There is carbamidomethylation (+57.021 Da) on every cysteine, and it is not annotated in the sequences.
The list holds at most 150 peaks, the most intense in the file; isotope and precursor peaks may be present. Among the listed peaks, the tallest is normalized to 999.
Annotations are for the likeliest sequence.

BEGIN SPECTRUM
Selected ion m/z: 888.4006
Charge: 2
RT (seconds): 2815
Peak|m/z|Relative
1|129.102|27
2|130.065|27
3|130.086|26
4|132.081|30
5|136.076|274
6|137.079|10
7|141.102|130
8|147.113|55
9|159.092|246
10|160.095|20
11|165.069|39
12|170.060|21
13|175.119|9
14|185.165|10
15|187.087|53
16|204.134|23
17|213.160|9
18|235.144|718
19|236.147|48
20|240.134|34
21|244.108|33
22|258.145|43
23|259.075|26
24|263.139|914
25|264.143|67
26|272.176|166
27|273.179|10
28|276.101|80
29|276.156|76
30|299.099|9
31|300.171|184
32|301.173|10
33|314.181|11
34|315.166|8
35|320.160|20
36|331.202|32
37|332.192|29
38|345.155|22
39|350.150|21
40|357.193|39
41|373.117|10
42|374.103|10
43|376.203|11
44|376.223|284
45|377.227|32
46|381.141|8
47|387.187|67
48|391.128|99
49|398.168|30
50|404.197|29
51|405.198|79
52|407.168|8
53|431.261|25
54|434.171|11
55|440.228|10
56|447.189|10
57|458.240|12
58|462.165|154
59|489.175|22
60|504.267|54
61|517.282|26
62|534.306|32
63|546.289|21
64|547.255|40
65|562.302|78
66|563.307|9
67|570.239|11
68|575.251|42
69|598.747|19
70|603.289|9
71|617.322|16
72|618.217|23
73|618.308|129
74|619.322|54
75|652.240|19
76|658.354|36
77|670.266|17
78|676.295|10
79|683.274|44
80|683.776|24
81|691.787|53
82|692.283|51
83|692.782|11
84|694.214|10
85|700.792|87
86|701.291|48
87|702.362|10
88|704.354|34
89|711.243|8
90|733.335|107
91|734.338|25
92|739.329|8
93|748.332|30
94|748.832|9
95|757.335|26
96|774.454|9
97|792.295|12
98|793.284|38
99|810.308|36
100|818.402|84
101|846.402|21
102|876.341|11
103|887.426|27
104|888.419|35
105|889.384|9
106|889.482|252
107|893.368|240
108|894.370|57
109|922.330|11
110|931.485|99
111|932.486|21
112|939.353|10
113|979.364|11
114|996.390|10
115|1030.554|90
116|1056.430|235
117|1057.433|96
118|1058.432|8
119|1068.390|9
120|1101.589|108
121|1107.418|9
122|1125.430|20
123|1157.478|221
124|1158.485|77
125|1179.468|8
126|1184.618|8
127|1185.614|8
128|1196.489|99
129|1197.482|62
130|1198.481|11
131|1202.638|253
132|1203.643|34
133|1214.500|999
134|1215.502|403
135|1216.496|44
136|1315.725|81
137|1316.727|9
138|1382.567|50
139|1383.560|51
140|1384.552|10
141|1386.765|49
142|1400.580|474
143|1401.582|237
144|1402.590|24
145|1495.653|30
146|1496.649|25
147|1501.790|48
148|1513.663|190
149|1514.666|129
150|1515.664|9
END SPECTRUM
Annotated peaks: 129.102: y1-H2O, 130.086: y1-NH3, 136.076: Imm-Y, 137.079: Imm-Y isotope, 147.113: y1, 159.092: Imm-W, 160.095: Imm-W isotope, 185.165: internal-VL-CO, 213.160: internal-VL, 235.144: a2, 236.147: a2 isotope, 244.108: internal-WG, 258.145: y2-H2O, 263.139: b2, 264.143: b2 isotope, 272.176: internal-LW-CO, 273.179: internal-LW-CO isotope, 276.156: y2, 300.171: internal-LW, 301.173: internal-LW isotope, 345.155: internal-WGT, 357.193: internal-LWG, 376.223: b3, 377.227: b3 isotope, 387.187: y3-H2O, 405.198: y3, 447.189: y7²⁺, 458.240: internal-LWGT, 489.175: internal-CDNV, 504.267: y4, 534.306: a4, 562.302: b4, 563.307: b4 isotope, 570.239: y9-H2O²⁺, 598.747: y10-H2O²⁺, 618.308: y5, 619.322: b5, 691.787: y11-H2O²⁺, 692.283: y11-H2O²⁺ isotope, 692.782: y11-H2O²⁺ 2nd isotope, 700.792: y11²⁺, 701.291: y11²⁺ isotope, 702.362: b6-H2O, 733.335: y6, 734.338: y6 isotope, 748.332: y12-H2O²⁺, 748.832: y12-H2O²⁺ isotope, 757.335: y12²⁺, 876.341: y7-NH3, 893.368: y7, 894.370: y7 isotope, 1056.430: y8, 1057.433: y8 isotope, 1058.432: y8 2nd isotope, 1157.478: y9, 1158.485: y9 isotope, 1196.489: y10-H2O, 1197.482: y10-H2O isotope, 1198.481: y10-H2O 2nd isotope, 1214.500: y10, 1215.502: y10 isotope, 1216.496: y10 2nd isotope, 1382.567: y11-H2O, 1383.560: y11-NH3, 1384.552: y11-NH3 isotope, 1400.580: y11, 1401.582: y11 isotope, 1402.590: y11 2nd isotope, 1495.653: y12-H2O, 1496.649: y12-H2O isotope, 1513.663: y12, 1514.666: y12 isotope, 1515.664: y12 2nd isotope
Matches:
1. YVLWGTYCDNVEEK, very high
Share of listed intensity explained: 74%
Cleavages seen: 12 of 13
Organism: Synechocystis sp.
Precursor neutral mass: 1774.787 Da
Order not shown by the fragments: Y1-V2
Probably co-isolated: M(+15.99)QDAITAVINSADVQGK, charge 2, m/z 888.94; its peaks: 204.134: y2, 276.101: b2, 332.192: y3, 391.128: b3, 431.261: y4, 462.165: b4, 546.289: y5, 575.251: b5, 617.322: y6, 676.295: b6, 704.354: y7, 818.402: y8, 846.402: b8, 931.485: y9, 1030.554: y10, 1101.589: y11, 1202.638: y12, 1315.725: y13, 1386.765: y14, 1501.790: y15

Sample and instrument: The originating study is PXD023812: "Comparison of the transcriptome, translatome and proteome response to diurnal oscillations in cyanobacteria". The sample was sourced from Synechocystis sp. PCC 6803 substr. GT-I. Bead-beating lysis in 8 M urea/TEAB, DTT/CAA reduction-alkylation, Lys-C then trypsin digestion, C18 Sep-Pak cleanup; nanoLC on 50 cm C18 column, 90 min gradient, Q Exactive HF data-dependent Top 8 acquisition. The digestion used trypsin. Spectra were recorded on Q Exactive HF using HCD fragmentation.